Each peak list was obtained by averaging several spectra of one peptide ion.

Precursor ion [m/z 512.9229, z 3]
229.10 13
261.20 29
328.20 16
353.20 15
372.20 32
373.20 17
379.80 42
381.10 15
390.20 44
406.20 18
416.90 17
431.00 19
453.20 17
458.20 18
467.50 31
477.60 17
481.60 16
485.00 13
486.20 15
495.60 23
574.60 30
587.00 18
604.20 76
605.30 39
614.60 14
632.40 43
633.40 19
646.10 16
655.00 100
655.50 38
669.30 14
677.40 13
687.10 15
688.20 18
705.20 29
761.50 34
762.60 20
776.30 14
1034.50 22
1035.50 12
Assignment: NNVYITAEEIENK - 0.99
Formula: C66H105N17O25
Calculated mass: 1535.7468 Da
Intensity explained: 69%
Cleavages seen: 9 of 12
Taxon: Schizosaccharomyces pombe
Peak assignments: 261.20 is y2 +NK; 390.20 is y3 +E; 632.40 is y5 +EI; 761.50 is y6 +E; 381.10 is y6^2; 416.90 is y7^2 +A; 467.50 is y8^2 +T; 655.00 is y11^2 +VYI; 229.10 is b2 +NN; 328.20 is b3 +V; 604.20 is b5 +YI; 705.20 is b6 +T; 353.20 is b6^2; 776.30 is b7 +A; 453.20 is b8^2 +E; 1034.50 is b9 +E; 574.60 is b10^2 +I; 486.20 is y4-17; 379.80 is b7-18^2; 687.10 is b12-18^2; 372.20 is y3-18 or y6-18^2; 633.40 is y5 isotope; 762.60 is y6 isotope; 1035.50 is b9 isotope

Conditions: Organism of origin: Schizosaccharomyces pombe. Dissociation method: CID. The fragment scans are low resolution (about ±0.5 m/z).